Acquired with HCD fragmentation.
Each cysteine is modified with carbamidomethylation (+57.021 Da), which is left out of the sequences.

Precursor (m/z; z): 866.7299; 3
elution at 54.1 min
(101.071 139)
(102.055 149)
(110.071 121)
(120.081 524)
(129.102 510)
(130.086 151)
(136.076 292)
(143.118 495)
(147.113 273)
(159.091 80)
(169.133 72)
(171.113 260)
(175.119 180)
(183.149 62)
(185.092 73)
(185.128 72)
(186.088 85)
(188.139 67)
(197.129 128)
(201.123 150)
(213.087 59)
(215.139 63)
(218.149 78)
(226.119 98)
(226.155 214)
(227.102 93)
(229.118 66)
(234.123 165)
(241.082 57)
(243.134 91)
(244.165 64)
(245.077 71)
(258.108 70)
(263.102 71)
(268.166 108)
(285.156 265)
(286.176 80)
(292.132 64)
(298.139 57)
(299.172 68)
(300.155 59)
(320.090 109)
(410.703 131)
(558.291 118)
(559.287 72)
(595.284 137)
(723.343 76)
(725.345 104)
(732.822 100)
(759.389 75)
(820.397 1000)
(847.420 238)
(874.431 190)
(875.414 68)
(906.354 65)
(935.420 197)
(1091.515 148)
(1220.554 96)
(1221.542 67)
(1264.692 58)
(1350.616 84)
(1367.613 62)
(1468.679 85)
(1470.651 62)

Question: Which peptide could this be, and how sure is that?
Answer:
- VANFDENDPKTFEGVDPQTTSMR (confidence 0.99)

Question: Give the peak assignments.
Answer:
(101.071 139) Q immonium
(102.055 149) E immonium
(110.071 121) none
(120.081 524) F immonium
(129.102 510) none
(130.086 151) none
(136.076 292) none
(143.118 495) a2
(147.113 273) none
(159.091 80) none
(169.133 72) none
(171.113 260) b2
(175.119 180) y1
(183.149 62) none
(185.092 73) internal DP-CO
(185.128 72) none
(186.088 85) internal AN
(188.139 67) none
(197.129 128) none
(201.123 150) none
(213.087 59) internal DP
(215.139 63) none
(218.149 78) none
(226.119 98) internal PQ
(226.155 214) internal PK
(227.102 93) none
(229.118 66) none
(234.123 165) none
(241.082 57) none
(243.134 91) none
(244.165 64) none
(245.077 71) internal DE
(258.108 70) none
(263.102 71) internal FD
(268.166 108) none
(285.156 265) b3
(286.176 80) none
(292.132 64) none
(298.139 57) none
(299.172 68) none
(300.155 59) none
(320.090 109) none
(410.703 131) y7 2+
(558.291 118) none
(559.287 72) none
(595.284 137) y5
(723.343 76) y6
(725.345 104) none
(732.822 100) none
(759.389 75) none
(820.397 1000) y7
(847.420 238) y15 2+
(874.431 190) none
(875.414 68) none
(906.354 65) none
(935.420 197) y8
(1091.515 148) y10
(1220.554 96) y11
(1221.542 67) none
(1264.692 58) none
(1350.616 84) y12-NH3
(1367.613 62) y12
(1468.679 85) y13
(1470.651 62) none

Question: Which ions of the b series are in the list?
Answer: b2 and b3.

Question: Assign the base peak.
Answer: The peak at m/z 820.397 is the ion y7, which here means the last 7 residues (PQTTSMR), charge 1+.

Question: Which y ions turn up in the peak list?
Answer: y1, y5, y6, y7, y8, y10, y11, y12, y13 and y15.